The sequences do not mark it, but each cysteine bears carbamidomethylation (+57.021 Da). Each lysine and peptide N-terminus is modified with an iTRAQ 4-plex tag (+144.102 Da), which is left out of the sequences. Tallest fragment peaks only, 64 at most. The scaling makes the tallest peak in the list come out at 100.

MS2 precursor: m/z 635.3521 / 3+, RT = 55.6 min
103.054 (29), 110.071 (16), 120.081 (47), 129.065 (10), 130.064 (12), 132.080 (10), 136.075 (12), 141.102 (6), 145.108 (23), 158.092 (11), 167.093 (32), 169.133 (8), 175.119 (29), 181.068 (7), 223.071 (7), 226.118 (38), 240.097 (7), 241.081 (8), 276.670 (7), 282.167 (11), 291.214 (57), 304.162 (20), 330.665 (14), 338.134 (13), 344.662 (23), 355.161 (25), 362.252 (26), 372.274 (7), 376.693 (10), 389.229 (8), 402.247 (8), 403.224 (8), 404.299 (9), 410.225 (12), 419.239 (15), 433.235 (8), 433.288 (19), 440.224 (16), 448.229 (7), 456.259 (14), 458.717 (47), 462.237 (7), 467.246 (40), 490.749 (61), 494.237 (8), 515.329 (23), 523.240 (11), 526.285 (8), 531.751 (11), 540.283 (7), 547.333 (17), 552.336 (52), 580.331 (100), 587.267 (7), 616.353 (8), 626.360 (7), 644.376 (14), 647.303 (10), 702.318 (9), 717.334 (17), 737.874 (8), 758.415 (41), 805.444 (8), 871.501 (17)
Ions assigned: 175.119 [y1], 515.329 [y4], 644.376 [y5], 758.415 [y6], 871.501 [y7], 282.167 [b1], 410.225 [b2], 467.246 [b3], 580.331 [b4], 805.444 [b6], 403.224 [b6(2+)], 158.092 [y1-NH3], 626.360 [y5-H2O], 552.336 [a4], 355.161 [int(PQE)], 110.071 [immonium H], 145.108 [cleaved tag]
What it could be: {"HQGLPQEVLNENLLR": 0.99}
PTMs: only the fixed ones
Theoretical neutral mass: 1903.0397 Da
Precursor error: -2.8 ppm
Bond coverage: 10 of 14
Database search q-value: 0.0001
From protein: Alpha-S1-casein (CSN1S1, P02662)
Residues: 23-37
Observed mass: 1903.034 Da
Order not fixed by the main ion series: P5-Q6, E7-V8, N12-L14

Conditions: The sample analysed here came from Homo sapiens. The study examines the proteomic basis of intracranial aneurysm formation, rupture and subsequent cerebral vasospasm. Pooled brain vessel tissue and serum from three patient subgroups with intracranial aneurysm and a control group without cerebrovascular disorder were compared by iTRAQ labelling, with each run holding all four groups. Enzymatic digestion was performed using trypsin. Data were collected with HCD fragmentation on LTQ Orbitrap.